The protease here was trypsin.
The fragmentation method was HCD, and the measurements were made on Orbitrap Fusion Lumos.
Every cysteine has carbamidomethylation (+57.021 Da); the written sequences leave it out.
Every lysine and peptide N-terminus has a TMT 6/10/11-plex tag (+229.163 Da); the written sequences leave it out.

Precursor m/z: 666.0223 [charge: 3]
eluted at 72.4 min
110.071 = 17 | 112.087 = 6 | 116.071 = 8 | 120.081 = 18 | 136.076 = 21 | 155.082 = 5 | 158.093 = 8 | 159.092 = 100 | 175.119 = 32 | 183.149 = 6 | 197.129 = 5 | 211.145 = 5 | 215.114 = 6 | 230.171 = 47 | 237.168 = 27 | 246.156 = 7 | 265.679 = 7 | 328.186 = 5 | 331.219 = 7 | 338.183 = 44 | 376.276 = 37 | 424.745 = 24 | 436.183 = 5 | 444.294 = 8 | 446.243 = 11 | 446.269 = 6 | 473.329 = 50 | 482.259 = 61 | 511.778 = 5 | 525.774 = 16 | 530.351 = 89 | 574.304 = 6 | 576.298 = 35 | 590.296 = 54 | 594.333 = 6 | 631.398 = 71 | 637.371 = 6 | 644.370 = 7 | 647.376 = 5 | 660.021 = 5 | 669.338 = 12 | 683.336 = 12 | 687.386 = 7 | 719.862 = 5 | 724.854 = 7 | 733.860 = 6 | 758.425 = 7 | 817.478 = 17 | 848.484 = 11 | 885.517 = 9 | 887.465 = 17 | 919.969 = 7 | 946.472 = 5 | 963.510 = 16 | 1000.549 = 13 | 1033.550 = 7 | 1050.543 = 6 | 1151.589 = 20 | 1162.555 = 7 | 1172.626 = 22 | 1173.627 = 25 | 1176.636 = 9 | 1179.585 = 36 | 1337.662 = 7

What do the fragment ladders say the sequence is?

The 3+ precursor at m/z 666.0223 corresponds to a neutral mass of 1995.045 Da.

Reading the y ions from the C-terminus, with water plus a proton (19.018) as the start:
y1 376.276: +357.258 = K(+229.16)
y2 473.329: +97.053 = P
y3 530.351: +57.022 = G
y4 631.398: +101.047 = T
y5 817.478: +186.080 = W
y7 1033.550: +216.072 = tentatively D + T, or E + S, order unknown
Going from the last y ion to the whole peptide (MH+): 962.50 = a gap (residues unknown)

b series, N-terminal end first, starting from the mass of a proton (1.007):
b 848.484: +847.477 = a gap (residues unknown)
b 963.510: +115.026 = D
b 1050.543: +87.033 = S
b 1179.585: +129.042 = E

Sequence with mass gaps: (847.477 Da)DSEWTGPK.

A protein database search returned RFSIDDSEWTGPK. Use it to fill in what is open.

The gap of 847.477 is [+229.1629]-RFSID, calculated 847.475.
The peptide's calculated mass is 1995.047 Da.

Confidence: secure
Labelled peaks: imm(R-NH3) (112.09); imm(F) (120.08); int(GP) (155.08); imm(W) (159.09); intact tag (230.17); y2++ (237.17); y3++ (265.68); y1+ (376.28); b5++ (424.75); y2+ (473.33); b6++ (482.26); b7++ (525.77); y3+ (530.35); b8++ (590.30); y4+ (631.40); parent-H2O+++ (660.02); b9++ (683.34); b10-H2O++ (724.85); b10++ (733.86); y5+ (817.48); b5+ (848.48); b6+ (963.51); y7+ (1033.55); b7+ (1050.54); a8+ (1151.59); b8-NH3+ (1162.56); b8+ (1179.59)
Looks chimeric with: TDQLAELVGR, charge 2, m/z 665.88; its peaks: y1+ (175.12); y4+ (444.29); b2+ (446.24); b3+ (574.30); y6+ (644.37); b4+ (687.39); b5+ (758.43); y8+ (885.52); b6+ (887.47); b7+ (1000.55)